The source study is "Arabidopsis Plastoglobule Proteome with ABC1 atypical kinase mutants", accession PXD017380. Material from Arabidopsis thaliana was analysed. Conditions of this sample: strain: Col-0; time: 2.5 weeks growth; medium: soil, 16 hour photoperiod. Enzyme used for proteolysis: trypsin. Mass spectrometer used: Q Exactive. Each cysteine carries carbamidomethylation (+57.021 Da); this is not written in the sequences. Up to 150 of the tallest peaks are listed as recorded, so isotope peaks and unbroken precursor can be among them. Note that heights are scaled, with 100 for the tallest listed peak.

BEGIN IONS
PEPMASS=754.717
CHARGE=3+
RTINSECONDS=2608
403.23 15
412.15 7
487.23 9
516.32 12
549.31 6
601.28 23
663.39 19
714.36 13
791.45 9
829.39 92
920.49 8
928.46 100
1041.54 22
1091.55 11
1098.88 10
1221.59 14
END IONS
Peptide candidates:
  MNGAIGGDLLLNFPDMSVLER	weak
Annotated peaks: 516.32 y4, 487.23 b5, 601.28 b7, 829.39 b9, 928.46 y8-18